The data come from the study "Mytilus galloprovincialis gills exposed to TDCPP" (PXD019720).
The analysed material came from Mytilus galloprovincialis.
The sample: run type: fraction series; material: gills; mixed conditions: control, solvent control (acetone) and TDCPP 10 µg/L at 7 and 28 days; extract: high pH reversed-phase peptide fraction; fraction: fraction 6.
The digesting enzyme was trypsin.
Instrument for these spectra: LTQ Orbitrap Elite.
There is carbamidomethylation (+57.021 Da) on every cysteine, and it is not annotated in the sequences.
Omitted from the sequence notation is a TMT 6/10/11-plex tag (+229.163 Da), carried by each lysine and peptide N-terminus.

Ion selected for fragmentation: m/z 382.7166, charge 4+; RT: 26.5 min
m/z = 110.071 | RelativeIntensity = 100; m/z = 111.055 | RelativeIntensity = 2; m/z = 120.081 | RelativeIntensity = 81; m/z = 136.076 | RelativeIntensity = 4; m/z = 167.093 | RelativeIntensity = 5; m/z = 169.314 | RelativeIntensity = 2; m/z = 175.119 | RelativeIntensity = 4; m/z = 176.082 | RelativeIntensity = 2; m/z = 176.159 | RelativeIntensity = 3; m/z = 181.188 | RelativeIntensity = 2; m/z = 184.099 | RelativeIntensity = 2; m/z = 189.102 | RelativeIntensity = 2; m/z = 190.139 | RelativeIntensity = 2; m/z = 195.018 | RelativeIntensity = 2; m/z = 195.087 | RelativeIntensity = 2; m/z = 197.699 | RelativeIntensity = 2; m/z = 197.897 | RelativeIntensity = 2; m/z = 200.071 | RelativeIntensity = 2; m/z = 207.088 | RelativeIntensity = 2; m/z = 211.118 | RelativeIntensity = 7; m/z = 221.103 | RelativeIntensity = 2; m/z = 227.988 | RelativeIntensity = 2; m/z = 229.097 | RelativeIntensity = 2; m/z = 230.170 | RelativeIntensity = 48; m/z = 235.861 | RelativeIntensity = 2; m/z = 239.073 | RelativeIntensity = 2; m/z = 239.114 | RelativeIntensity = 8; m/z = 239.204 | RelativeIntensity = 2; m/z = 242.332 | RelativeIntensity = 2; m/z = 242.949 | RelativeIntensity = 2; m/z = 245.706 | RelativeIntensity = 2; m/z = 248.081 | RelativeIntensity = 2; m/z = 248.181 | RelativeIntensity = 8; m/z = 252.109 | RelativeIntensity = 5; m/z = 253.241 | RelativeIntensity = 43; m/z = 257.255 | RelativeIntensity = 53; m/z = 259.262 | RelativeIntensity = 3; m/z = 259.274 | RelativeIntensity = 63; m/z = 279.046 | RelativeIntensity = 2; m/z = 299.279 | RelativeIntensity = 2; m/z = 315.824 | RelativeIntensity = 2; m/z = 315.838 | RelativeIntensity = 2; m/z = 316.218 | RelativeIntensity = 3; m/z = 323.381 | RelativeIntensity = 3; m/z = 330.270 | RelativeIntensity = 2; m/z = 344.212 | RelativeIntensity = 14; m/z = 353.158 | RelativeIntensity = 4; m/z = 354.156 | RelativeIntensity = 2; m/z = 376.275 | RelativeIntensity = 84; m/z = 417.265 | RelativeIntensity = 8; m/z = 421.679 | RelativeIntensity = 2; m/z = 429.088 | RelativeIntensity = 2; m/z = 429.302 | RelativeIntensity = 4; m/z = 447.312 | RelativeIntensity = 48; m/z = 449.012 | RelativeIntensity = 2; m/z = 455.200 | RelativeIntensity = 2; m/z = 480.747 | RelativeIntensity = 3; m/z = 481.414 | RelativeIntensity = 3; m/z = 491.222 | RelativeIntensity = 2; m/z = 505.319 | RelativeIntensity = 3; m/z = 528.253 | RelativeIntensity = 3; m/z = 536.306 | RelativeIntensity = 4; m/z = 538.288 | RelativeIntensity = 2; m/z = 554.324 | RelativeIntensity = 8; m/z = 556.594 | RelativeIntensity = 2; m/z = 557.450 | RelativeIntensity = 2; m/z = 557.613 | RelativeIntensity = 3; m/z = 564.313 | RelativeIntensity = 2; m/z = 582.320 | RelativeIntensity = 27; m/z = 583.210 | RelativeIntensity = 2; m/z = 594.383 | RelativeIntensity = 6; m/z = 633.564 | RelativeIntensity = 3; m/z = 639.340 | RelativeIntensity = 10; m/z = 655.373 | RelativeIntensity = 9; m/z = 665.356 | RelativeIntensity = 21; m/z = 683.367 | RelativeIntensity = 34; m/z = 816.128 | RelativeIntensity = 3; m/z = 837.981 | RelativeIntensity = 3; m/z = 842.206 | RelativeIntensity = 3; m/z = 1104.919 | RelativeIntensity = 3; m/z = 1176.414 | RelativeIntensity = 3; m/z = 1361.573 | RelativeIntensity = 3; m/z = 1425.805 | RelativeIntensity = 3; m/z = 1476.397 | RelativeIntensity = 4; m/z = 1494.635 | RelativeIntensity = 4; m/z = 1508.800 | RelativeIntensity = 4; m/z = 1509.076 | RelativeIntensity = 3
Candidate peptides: {"NTHTHNFAK": 0.99}
Error: +0.9 ppm
Intensity explained: 61%
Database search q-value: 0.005
From protein: Peptidase M3A/M3B catalytic domain-containing protein (MGAL_10B067215, A0A8B6FN77)
Location: 17-25
Organism: Mytilus galloprovincialis
Annotated peaks:
110.071	immonium H
120.081	immonium F
211.118	int(TH-28)
221.103	int(TH-18)
230.170	whole tag
239.114	int(TH)
252.109	int(HN)
316.218	a1
344.212	b1
353.158	int(THN)
376.275	y1
417.265	a2
429.302	y2-18
447.312	y2
554.324	a3
564.313	b3-18
582.320	b3
594.383	y3
655.373	a4
665.356	b4-18
683.367	b4